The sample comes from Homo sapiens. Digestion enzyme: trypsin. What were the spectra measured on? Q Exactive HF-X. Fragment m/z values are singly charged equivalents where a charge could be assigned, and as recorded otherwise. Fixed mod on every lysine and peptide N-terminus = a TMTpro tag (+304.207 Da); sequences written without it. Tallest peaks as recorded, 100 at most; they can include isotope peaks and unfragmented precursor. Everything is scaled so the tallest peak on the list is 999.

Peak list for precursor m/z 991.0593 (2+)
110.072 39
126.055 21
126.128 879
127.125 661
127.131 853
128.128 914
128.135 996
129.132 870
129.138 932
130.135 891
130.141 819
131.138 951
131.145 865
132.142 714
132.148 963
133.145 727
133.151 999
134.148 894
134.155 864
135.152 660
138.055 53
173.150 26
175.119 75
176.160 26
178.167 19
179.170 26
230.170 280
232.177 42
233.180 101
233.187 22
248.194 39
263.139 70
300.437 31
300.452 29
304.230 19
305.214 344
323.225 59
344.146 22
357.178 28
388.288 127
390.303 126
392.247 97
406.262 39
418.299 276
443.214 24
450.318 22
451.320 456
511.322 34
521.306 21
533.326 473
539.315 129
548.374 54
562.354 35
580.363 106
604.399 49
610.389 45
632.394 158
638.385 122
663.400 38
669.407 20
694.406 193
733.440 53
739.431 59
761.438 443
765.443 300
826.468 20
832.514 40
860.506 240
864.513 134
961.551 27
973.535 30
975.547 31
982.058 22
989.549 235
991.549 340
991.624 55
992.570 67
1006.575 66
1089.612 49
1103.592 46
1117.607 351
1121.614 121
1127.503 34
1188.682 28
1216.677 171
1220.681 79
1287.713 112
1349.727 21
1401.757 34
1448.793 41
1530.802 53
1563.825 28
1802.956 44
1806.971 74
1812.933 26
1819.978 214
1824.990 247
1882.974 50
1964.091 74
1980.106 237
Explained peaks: tag reporter (133.151), tag reporter (128.135), tag reporter (132.148), tag reporter (131.138), tag reporter (129.138), tag reporter (128.128), tag reporter (134.148), tag reporter (130.135), tag reporter (126.128), tag reporter (129.132), tag reporter (131.145), tag reporter (134.155), tag reporter (127.131), tag reporter (130.141), tag reporter (133.145), tag reporter (132.142), tag reporter (127.125), tag reporter (135.152), b2 (533.326), y1 (451.320), b4 (761.438), b7 (1117.607), intact tag (305.214), y4 (765.443), b1 (418.299), b5 (860.506), y3 (694.406), b8 (1216.677), b3 (632.394), y5 (864.513), a1 (390.303), y7 (1121.614), b9 (1287.713), y2 (580.363), y8 (1220.681), a4 (733.440), b11 (1530.802), a7 (1089.612), a3 (604.399), y10 (1448.793), a5 (832.514), y2-H2O (562.354), b10 (1401.757), y6-NH3 (975.547), y11 (1563.825), a8 (1188.682), internal VEQ (357.178), internal DVEV (443.214), internal DVE (344.146), precursor-H2O^2 (982.058), y9 (1349.727)
Likeliest peptide: LDVEVEQVANEK, probability 99%
Formula: C74[13C]14H147N17[15N]4O29 | Error: +0.8 ppm | Bonds covered: 10 of 11 | Protein: Guanylate cyclase soluble subunit alpha-2 (GUCY1A2, P33402) | Protein's organism: Homo sapiens | Neutral mass: 1980.104 Da | Stretches of unproven order: E6-Q7